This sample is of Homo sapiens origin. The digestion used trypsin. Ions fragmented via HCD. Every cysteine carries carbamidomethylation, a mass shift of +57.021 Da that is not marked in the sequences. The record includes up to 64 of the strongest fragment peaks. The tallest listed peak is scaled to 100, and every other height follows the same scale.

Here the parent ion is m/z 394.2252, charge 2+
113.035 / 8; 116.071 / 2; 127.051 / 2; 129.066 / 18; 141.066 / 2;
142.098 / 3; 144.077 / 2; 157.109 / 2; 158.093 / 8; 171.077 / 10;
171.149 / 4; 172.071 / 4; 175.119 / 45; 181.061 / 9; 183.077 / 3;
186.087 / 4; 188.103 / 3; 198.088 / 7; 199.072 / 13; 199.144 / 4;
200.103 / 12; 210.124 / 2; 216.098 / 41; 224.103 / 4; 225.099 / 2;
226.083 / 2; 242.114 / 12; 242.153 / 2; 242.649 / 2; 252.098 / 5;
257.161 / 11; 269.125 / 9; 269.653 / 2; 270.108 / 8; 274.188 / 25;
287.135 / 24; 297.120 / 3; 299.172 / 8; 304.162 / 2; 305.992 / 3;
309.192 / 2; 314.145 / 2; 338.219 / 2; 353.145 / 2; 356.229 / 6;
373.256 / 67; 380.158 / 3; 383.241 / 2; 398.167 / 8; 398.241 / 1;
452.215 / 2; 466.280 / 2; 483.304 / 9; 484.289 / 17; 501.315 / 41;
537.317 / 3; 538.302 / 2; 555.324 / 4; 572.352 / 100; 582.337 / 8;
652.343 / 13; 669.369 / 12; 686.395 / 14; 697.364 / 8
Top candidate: TNAQVVR
Confidence: firm
Elemental formula: C32H58N12O11
Mass error: +1.3 ppm
Explained intensity: 78%
Bond coverage: 6 of 6
Species: Homo sapiens
Measured neutral mass: 786.436 Da
Residues the ladder does not order: none
Peaks accounted for: 572.352 -> y5 | 373.256 -> y3 | 175.119 -> y1 | 216.098 -> b2 | 501.315 -> y4 | 274.188 -> y2 | 287.135 -> b3 | 484.289 -> y4-NH3 | 686.395 -> y6 | 199.072 -> b2-NH3 | 200.103 -> internal-AQ | 669.369 -> y6-NH3 | 257.161 -> y2-NH3 | 483.304 -> y4-H2O | 269.125 -> b3-H2O | 158.093 -> y1-NH3 | 299.172 -> internal-AQV | 270.108 -> b3-NH3 | 398.167 -> b4-NH3 | 198.088 -> b2-H2O | 356.229 -> y3-NH3 | 199.144 -> internal-VV | 171.149 -> internal-VV-CO | 186.087 -> internal-NA | 555.324 -> y5-NH3 | 188.103 -> a2 | 314.145 -> internal-NAQ | 157.109 -> y1-H2O | 242.649 -> y4-NH3++ | 398.241 -> internal-AQVV